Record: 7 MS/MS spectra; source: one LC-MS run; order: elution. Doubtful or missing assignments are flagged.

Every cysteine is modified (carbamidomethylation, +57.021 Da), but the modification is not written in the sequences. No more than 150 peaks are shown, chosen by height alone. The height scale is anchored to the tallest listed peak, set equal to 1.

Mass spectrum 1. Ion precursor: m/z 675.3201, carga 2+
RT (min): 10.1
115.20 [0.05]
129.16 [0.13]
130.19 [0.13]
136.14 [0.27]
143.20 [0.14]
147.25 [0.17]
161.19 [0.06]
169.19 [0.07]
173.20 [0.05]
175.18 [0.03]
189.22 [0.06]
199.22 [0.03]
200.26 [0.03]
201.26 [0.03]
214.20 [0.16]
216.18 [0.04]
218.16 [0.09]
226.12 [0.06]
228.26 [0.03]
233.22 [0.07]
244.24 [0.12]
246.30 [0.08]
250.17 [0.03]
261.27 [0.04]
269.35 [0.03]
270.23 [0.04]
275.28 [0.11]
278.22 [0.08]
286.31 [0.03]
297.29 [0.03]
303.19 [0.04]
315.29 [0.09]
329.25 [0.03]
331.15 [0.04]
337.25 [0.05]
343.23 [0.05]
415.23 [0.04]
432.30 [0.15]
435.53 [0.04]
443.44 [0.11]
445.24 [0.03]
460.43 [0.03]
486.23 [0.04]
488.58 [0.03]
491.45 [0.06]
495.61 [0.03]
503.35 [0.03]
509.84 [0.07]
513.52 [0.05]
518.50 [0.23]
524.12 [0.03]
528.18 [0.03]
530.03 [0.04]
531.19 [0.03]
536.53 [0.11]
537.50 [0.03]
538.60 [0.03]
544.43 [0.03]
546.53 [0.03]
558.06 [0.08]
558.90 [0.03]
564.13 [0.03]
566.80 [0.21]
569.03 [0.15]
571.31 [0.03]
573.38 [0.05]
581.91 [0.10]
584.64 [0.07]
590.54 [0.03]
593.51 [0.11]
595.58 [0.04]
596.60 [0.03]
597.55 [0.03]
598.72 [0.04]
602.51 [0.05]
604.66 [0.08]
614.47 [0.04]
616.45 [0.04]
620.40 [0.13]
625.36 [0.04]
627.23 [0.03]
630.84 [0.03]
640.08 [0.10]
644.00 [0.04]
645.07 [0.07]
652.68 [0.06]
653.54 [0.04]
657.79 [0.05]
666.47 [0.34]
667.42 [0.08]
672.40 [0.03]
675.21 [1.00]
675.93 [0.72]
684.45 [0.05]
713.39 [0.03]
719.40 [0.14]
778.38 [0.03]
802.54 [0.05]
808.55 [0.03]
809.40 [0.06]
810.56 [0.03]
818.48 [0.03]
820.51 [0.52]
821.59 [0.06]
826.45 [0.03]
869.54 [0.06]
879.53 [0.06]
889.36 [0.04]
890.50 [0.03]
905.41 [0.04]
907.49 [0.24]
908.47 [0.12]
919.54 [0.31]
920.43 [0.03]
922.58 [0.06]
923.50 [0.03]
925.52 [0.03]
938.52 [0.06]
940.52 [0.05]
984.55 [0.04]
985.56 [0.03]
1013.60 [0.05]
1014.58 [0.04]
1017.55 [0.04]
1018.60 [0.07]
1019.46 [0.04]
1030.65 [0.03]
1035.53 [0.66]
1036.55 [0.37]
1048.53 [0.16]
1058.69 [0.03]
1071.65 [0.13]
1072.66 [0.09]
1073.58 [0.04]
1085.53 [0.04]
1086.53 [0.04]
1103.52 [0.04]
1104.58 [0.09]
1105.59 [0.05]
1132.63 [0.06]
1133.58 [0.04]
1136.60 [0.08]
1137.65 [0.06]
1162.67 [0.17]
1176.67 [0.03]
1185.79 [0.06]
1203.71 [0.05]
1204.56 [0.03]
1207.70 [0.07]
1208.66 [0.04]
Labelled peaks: y1 +K at 147.25; y2 +A at 218.16; y4 +PQ at 443.44; y7 +SQE(na) at 809.40; y8 +E at 938.52; y9 +P at 1035.53; y9 2+ at 518.50; y10 +T at 1136.60; y10 2+ at 569.03; y11 +A at 1207.70; y11 2+ at 604.66; y12 2+ +A at 640.08; b2 +AA at 143.20; b3 +A at 214.20; b4 +T at 315.29; b9 at 907.49; b11 +PQ at 1132.63; b12 +A at 1203.71; y1-H2O at 129.16; y1-NH3 at 130.19; y2-NH3 at 201.26; y3-NH3 at 329.25; y9-H2O at 1017.55; b4-H2O at 297.29; a2 at 115.20; a11 at 1104.58; parent-H2O 2+ at 666.47; y7 isotope at 810.56; b9 isotope at 908.47; y9 isotope at 1036.55; b11 isotope at 1133.58; y10 isotope at 1137.65; b12 isotope at 1204.56; y11 isotope at 1208.66
What it could be:
  AAATPESQEPQAK, carrying a sodium ion in place of a proton (+21.982 Da) at an undetermined site 90%
Organism: Homo sapiens; Measured neutral mass: 1348.626 Da

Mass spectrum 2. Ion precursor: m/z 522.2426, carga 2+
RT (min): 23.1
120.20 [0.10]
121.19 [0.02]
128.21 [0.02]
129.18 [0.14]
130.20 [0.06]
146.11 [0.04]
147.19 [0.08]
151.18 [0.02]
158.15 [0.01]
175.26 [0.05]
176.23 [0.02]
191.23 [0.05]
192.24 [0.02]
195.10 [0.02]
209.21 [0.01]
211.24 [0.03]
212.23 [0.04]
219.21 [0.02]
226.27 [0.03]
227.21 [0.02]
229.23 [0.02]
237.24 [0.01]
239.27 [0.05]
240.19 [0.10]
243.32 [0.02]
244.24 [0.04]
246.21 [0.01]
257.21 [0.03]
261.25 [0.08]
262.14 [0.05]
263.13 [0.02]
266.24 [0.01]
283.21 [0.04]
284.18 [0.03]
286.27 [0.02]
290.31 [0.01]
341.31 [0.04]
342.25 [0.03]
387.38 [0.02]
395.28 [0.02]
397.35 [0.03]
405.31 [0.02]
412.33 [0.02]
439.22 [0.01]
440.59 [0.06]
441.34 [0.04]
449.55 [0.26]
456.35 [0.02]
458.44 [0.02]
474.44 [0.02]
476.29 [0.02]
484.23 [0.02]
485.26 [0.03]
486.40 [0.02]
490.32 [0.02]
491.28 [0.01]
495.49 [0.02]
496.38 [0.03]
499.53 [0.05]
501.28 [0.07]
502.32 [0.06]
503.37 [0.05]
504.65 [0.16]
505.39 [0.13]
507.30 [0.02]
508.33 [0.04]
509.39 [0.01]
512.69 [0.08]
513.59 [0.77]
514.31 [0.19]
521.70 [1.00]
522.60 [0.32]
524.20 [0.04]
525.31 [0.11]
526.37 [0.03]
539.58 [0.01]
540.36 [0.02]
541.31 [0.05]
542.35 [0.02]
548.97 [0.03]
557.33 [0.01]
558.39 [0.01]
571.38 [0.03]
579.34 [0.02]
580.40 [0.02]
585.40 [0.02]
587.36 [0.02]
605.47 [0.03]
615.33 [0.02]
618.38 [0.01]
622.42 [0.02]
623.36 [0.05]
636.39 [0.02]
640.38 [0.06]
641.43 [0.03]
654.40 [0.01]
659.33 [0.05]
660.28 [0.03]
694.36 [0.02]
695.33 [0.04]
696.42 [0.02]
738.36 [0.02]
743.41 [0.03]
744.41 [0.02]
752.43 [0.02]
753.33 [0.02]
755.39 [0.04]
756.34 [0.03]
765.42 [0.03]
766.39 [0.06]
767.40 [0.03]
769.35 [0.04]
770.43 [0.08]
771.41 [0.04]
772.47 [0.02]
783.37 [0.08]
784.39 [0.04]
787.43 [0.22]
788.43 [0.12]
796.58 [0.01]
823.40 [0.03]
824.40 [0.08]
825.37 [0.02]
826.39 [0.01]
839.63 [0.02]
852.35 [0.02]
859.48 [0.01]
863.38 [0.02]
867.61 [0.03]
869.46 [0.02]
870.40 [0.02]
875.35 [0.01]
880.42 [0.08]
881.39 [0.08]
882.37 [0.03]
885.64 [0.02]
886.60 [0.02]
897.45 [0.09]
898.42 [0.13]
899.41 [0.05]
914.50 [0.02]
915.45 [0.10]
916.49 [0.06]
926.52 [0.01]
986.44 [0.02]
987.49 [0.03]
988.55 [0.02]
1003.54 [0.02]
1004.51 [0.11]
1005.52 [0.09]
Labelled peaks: y1 +K at 147.19; y2 +N at 261.25; y3 +E(na) at 412.33; y4 +L at 525.31; y5 +D at 640.38; y6 +F at 787.43; y7 +Q at 915.45; b2 +QQ at 257.21; b6 at 783.37; b7 +N at 897.45; y1-H2O at 129.18; y4-H2O at 507.30; y4-NH3 at 508.33; y5-NH3 at 623.36; y6-NH3 at 770.43; y7-NH3 at 898.42; y7-H2O 2+ at 449.55; b2-NH3 at 240.19; b4-H2O at 501.28; b5-NH3 at 615.33; b6-H2O at 765.42; b6-NH3 at 766.39; b7-NH3 at 880.42; a2 at 229.23; parent-H2O 2+ at 513.59; F immonium at 120.20; y4-NH3 isotope at 509.39; y4 isotope at 526.37; y5 isotope at 641.43; b6-NH3 isotope at 767.40; y6-NH3 isotope at 771.41; b6 isotope at 784.39; y6 isotope at 788.43; y7-NH3 isotope at 899.41; y7 isotope at 916.49
What it could be:
  QQFDLENK with a sodium ion in place of a proton (+21.982 Da) (unlocalised) 90%
Organism: Homo sapiens; Measured neutral mass: 1042.471 Da

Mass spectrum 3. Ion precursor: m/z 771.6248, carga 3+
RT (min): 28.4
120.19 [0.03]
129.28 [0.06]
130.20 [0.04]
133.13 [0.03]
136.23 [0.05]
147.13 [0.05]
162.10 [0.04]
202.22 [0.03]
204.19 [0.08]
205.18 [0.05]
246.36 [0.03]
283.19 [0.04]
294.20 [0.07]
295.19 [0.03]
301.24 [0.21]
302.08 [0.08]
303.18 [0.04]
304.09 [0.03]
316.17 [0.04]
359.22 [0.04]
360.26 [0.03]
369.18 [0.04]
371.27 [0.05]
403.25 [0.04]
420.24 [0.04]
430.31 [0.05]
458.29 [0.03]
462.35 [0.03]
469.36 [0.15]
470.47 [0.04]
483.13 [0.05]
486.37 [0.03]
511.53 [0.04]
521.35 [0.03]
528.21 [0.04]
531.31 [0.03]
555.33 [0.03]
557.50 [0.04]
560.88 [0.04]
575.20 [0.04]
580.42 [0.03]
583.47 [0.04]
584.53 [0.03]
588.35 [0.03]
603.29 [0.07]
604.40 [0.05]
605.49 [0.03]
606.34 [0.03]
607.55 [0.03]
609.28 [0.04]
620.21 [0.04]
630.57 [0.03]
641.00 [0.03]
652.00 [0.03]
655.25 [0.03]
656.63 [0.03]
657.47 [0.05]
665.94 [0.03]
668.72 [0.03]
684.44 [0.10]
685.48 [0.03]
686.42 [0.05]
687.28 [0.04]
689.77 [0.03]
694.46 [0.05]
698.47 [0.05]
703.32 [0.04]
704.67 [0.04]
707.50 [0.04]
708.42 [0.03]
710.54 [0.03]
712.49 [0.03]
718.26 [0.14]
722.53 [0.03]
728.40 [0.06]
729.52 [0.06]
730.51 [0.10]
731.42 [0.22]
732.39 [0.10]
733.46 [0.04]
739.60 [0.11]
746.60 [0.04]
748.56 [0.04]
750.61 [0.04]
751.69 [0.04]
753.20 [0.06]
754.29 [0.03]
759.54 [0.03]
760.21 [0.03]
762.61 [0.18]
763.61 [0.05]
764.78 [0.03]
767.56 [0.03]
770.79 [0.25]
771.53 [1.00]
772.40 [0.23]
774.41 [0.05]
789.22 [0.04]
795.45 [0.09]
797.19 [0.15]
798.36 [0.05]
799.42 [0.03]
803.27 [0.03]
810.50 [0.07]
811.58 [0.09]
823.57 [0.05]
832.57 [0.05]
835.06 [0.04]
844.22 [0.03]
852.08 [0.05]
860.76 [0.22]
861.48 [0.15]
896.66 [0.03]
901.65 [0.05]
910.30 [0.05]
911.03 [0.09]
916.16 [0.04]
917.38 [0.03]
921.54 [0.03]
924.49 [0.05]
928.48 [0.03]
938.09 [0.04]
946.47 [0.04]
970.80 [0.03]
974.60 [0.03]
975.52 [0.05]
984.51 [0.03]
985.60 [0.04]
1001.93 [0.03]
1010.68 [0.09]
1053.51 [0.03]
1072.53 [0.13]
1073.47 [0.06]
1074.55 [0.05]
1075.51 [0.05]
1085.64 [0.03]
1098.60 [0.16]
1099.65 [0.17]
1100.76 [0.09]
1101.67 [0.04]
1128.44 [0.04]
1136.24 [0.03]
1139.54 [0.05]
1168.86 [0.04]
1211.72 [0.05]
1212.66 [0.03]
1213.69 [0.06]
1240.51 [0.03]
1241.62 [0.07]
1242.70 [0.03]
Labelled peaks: y19 2+ at 1099.65; b14 2+ at 832.57; b15 2+ +G at 860.76; b16 2+ +V at 910.30; b19 2+ +ECS at 1098.60; b12 2+ or y13 2+ at 739.60; y14 2+ or b13 2+ at 797.19
What it could be:
  N(deam)SWGHHDCSHEEDAGVECSV 95%
Modifications: deamidation on N1; Calculated mass: 2311.8495 Da; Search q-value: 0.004; Organism: Homo sapiens; Measured neutral mass: 2311.853 Da; Order not fixed by the main ion series: S2-A14, E17-S19

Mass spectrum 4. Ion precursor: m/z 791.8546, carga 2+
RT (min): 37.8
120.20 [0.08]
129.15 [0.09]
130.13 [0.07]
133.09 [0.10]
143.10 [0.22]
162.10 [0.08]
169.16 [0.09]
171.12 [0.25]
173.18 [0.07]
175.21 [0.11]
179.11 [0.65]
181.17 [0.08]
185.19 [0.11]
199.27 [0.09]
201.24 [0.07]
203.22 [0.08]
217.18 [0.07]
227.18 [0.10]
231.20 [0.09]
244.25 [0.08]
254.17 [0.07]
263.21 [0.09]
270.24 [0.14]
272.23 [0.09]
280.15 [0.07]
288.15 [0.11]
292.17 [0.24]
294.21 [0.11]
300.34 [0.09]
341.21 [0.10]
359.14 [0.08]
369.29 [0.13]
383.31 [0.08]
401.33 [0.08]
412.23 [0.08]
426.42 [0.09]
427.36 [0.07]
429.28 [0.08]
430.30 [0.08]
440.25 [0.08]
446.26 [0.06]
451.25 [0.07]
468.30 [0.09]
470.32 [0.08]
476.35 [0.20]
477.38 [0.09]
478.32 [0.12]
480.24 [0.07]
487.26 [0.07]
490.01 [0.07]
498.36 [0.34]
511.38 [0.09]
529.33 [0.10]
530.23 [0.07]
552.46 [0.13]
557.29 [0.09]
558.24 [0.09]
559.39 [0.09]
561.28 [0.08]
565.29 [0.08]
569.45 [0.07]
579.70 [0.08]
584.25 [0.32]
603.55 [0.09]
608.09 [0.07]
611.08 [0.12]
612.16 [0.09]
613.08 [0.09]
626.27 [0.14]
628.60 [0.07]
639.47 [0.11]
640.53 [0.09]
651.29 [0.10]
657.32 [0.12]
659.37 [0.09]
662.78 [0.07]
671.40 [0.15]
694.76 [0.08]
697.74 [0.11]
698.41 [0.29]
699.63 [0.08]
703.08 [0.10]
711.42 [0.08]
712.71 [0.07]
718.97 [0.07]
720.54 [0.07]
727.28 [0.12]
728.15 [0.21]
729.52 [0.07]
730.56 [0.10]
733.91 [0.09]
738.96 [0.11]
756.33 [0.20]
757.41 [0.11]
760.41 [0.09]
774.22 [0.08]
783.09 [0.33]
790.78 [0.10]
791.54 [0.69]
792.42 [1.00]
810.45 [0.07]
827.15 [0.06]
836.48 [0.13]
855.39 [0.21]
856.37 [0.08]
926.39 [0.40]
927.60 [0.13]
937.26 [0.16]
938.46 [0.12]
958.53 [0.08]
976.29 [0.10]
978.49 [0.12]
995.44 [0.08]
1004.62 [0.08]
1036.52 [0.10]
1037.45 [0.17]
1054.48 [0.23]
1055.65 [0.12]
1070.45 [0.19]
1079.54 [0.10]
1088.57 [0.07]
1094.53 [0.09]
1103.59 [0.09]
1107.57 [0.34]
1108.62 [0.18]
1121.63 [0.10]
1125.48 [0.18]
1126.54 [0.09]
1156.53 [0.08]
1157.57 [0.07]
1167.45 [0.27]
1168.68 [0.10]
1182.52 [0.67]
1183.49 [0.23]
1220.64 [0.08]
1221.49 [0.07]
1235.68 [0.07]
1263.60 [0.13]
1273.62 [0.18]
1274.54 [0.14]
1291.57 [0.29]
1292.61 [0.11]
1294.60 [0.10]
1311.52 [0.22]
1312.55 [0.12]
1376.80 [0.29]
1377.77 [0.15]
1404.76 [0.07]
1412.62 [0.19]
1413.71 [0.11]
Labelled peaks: y1 +C at 179.11; y2 +I at 292.17; y4 +PS at 476.35; y6 +E(na)E at 756.33; y7 +V at 855.39; y8 +A at 926.39; y9 +Q at 1054.48; y10 +A at 1125.48; y11 +G at 1182.52; y12 +E at 1311.52; y13 +T at 1412.62; b2 +AV at 171.12; b3 +T at 272.23; b4 +E at 401.33; b6 +GA at 529.33; b7 +Q at 657.32; b10 +AVE(na) at 978.49; b11 +E at 1107.57; b13 +PS at 1291.57; b14 +I at 1404.76; y9-NH3 at 1037.45; b3-H2O at 254.17; b4-H2O at 383.31; b5-H2O at 440.25; b9-NH3 at 810.45; b13-H2O at 1273.62; a2 at 143.10; a3 at 244.25; a5 at 430.30; parent-H2O 2+ at 783.09; y6 isotope at 757.41; y7 isotope at 856.37; y9 isotope at 1055.65; b11 isotope at 1108.62; y10 isotope at 1126.54; y11 isotope at 1183.49; b13 isotope at 1292.61; y12 isotope at 1312.55; y13 isotope at 1413.71
What it could be:
  AVTEGAQAVEEPSIC + a sodium ion in place of a proton (+21.982 Da) (site open) 90%
Organism: Homo sapiens; Measured neutral mass: 1581.695 Da

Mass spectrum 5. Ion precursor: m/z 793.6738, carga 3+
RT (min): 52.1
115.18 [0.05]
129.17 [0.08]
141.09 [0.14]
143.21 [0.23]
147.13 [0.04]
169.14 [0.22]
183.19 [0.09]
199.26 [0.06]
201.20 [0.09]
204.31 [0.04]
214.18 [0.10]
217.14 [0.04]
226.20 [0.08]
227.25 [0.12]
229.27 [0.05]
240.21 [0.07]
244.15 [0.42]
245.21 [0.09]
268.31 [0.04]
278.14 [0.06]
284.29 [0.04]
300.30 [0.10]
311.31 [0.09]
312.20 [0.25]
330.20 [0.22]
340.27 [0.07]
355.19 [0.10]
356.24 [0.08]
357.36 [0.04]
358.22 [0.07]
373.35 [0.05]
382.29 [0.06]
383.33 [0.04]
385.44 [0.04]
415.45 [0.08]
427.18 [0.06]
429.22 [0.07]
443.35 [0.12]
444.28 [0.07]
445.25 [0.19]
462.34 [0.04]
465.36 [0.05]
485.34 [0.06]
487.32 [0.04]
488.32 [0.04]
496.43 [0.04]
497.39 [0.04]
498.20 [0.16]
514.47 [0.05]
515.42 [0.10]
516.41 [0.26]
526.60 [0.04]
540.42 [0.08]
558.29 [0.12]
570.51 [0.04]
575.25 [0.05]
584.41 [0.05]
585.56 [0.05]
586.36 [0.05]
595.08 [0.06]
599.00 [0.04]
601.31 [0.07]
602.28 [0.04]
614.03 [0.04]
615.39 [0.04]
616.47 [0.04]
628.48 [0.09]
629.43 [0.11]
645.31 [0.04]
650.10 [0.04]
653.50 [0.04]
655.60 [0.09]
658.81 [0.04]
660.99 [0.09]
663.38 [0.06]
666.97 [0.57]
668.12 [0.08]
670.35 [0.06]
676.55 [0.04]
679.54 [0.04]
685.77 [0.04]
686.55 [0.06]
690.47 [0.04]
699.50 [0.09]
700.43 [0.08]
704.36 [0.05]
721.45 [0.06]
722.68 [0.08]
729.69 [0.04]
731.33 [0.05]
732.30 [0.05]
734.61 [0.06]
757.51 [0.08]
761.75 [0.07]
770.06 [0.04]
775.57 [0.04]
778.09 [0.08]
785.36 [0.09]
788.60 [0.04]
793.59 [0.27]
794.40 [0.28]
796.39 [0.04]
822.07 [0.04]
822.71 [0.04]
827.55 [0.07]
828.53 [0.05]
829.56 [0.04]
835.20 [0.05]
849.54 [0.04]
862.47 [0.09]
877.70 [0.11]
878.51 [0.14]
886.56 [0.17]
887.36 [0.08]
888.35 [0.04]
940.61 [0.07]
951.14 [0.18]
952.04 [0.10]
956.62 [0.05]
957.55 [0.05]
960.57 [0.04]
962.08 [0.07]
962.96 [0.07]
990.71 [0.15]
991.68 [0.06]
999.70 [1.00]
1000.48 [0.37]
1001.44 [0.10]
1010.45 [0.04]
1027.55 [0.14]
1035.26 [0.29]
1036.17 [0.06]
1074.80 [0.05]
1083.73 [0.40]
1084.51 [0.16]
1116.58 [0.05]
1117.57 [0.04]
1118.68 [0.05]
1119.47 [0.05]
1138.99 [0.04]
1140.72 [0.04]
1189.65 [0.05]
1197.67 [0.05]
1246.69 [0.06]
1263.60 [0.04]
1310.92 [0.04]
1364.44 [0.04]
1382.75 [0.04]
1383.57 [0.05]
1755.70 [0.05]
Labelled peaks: y1 +K at 147.13; y2 +P at 244.15; y3 +E at 373.35; y5 +AA at 515.42; y6 +L at 628.48; y7 +A at 699.50; y8 +Q at 827.55; y9 +E at 956.62; y10 +C at 1116.58; y13 2+ +MDE(na) at 757.51; y14 2+ +E at 822.07; y15 2+ +E at 886.56; y16 2+ +E at 951.14; y17 2+ +P at 999.70; y18 2+ +A at 1035.26; y19 2+ +P at 1083.73; b2 +AA at 143.21; b3 +A at 214.18; b4 +P at 311.31; b5 +A at 382.29; b12 at 1263.60; y2-NH3 at 227.25; y3-H2O at 355.19; y5-NH3 at 498.20; a2 at 115.18; y10 isotope at 1117.57
What it could be:
  AAAPAPEEEMDECEQALAAEPK plus a sodium ion in place of a proton (+21.982 Da), site not determined 90%
Organism: Homo sapiens; Measured neutral mass: 2378.000 Da

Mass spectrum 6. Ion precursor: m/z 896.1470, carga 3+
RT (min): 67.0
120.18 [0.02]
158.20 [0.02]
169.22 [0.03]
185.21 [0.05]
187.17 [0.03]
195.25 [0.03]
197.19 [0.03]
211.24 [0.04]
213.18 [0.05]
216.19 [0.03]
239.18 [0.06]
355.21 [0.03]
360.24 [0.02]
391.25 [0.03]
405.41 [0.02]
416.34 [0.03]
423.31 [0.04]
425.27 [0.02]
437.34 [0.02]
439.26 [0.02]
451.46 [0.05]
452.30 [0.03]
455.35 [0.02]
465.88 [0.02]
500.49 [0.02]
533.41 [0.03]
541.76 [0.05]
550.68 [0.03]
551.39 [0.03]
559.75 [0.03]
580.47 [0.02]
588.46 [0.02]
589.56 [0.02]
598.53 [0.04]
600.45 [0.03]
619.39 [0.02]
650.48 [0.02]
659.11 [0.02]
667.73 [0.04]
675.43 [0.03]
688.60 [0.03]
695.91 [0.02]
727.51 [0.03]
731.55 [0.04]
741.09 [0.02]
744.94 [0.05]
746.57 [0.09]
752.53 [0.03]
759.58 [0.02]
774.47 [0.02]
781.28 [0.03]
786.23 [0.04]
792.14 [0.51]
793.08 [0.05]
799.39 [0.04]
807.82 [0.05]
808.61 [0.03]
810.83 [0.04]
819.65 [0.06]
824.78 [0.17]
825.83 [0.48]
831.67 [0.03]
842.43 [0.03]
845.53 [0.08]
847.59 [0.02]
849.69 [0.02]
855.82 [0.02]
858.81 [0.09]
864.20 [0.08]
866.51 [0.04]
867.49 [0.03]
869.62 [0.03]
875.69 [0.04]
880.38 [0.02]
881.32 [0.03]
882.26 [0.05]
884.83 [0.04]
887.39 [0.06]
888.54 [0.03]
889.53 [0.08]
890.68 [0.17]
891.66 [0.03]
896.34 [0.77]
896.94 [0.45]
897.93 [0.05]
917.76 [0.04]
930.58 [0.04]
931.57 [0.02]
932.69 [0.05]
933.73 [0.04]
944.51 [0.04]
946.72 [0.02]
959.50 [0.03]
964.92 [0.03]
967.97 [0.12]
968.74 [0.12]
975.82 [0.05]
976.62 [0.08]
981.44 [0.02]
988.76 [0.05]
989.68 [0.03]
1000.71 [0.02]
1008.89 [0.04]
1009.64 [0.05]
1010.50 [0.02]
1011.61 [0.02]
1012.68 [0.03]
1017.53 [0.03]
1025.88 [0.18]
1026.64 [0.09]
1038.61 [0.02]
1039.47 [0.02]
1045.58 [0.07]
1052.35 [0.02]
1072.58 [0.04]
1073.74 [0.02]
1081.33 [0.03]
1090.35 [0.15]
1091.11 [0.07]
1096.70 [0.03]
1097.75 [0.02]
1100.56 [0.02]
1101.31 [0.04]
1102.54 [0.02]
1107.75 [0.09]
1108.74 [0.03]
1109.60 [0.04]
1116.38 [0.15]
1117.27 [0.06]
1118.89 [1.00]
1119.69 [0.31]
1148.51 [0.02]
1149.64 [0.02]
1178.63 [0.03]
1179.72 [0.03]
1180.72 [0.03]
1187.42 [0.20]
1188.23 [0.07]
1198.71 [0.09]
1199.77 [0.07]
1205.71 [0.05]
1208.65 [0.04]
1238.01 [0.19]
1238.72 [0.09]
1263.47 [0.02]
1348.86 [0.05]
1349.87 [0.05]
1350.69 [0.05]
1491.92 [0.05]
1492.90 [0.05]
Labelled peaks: y5 at 533.41; y7 +IL at 759.58; y11 at 1198.71; y14 +PPV at 1491.92; y14 2+ at 746.57; y15 2+ +R at 824.78; y18 2+ +TAD at 967.97; y19 2+ +D at 1025.88; y20 2+ +E at 1090.35; y21 2+ +G at 1118.89; y22 2+ +H at 1187.42; y22 3+ at 792.14; y23 2+ +T at 1238.01; y23 3+ at 825.83; y24 3+ +V at 858.81; b2 +LV at 213.18; a2 at 185.21; F immonium at 120.18; y11 isotope at 1199.77; y14 isotope at 1492.90
What it could be:
  LVTHGEDTADRPPVPITQILGFGPR 99%
Modifications: none; Calculated mass: 2685.4238 Da; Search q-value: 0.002; Organism: Homo sapiens; Measured neutral mass: 2685.419 Da; Order not fixed by the main ion series: T8-D10, P12-V14, P15-Q18, G21-R25

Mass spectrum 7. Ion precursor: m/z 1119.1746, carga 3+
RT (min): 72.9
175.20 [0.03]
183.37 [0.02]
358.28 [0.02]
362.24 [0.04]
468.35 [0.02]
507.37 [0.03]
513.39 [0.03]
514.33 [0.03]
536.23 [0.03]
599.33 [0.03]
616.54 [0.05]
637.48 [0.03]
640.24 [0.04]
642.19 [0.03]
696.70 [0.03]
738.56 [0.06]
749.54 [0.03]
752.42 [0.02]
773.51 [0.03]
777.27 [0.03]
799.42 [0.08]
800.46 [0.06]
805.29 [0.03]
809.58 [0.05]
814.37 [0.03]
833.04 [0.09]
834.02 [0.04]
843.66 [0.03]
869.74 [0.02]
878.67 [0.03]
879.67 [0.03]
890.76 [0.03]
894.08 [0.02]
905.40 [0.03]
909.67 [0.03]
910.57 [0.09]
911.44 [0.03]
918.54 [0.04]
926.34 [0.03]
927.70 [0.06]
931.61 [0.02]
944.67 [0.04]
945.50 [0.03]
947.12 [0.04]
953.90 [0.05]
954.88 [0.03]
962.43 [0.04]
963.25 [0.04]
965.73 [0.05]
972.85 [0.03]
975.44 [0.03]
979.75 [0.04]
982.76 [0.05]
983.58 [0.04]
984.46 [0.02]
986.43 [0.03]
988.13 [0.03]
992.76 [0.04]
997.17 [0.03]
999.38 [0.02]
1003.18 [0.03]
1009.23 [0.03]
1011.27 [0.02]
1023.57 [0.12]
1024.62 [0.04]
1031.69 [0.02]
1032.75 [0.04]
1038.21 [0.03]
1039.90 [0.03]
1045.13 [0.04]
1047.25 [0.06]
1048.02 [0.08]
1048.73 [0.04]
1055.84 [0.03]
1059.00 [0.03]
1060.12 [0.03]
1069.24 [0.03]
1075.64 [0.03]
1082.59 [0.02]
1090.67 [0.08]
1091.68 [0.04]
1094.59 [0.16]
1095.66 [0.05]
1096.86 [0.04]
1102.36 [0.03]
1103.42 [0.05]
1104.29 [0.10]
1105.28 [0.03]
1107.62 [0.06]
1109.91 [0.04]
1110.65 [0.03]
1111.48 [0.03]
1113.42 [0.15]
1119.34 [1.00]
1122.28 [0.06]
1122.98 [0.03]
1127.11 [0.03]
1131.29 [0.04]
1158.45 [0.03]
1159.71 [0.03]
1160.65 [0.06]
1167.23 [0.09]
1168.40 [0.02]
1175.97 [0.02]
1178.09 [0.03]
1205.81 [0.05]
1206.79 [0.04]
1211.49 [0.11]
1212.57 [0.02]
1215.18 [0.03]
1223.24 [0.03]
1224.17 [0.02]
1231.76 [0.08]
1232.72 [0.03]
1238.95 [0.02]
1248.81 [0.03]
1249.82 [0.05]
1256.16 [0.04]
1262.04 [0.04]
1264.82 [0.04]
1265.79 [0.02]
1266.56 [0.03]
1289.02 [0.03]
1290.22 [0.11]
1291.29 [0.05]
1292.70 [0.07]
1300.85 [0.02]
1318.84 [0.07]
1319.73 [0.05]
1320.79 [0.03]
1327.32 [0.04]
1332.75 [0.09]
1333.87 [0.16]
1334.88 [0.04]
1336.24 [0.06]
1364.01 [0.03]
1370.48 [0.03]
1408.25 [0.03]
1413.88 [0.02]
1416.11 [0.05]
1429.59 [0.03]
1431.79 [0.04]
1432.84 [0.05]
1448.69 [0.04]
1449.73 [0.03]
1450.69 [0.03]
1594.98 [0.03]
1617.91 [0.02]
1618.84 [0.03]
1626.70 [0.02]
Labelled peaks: nothing assigned
What it could be: no confident match
Measured neutral mass: 3354.502 Da

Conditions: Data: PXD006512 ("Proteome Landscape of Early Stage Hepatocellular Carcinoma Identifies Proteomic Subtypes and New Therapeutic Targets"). Derived from Homo sapiens. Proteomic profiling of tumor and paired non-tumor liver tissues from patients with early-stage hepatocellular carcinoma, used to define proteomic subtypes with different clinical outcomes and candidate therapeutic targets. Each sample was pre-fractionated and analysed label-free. Digestion was done with trypsin. MS2 spectra: HCD, acquired on Orbitrap Fusion. The fragment scans are low resolution (about ±0.5 m/z).